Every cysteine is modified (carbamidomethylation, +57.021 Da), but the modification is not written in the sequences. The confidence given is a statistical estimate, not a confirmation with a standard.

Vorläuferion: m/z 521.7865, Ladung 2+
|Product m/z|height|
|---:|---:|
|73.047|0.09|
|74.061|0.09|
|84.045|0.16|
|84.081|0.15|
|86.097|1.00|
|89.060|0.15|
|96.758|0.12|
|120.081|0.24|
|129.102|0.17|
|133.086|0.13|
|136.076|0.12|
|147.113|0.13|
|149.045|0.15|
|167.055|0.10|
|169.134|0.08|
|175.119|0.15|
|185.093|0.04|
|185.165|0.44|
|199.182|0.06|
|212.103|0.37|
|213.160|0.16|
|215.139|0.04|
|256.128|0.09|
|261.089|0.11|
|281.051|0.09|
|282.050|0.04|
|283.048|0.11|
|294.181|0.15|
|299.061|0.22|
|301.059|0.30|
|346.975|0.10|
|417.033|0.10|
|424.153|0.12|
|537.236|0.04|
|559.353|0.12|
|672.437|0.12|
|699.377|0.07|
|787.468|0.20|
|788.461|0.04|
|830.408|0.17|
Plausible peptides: {"VLMEYIFK": "near certain, 99%"}
Molecular formula: C51H79N9O12S
Mass error: +1.5 ppm
Explained intensity: 50%
Source protein: Ribosomal protein L19 (TRIADDRAFT_64417, B3SDH9)
Ions assigned:
* 147.113 = y1 +K
* 294.181 = y2 +F
* 699.377 = y5 +EYI
* 830.408 = y6 +M
* 213.160 = b2 +VL
* 129.102 = y1-H2O
* 185.165 = a2
* 424.153 = int MEY
* 537.236 = int LMEY
* 84.045 = E-H2O immonium
* 84.081 = K-NH3 immonium
* 86.097 = L/I immonium
* 120.081 = F immonium
* 136.076 = Y immonium

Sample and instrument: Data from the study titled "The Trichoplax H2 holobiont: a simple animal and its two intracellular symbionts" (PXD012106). In terms of species, the sample is from Trichoplax sp. H2. Sample details: material: whole animals. The digesting enzyme was trypsin. Precursors were fragmented using HCD; instrument: Q Exactive.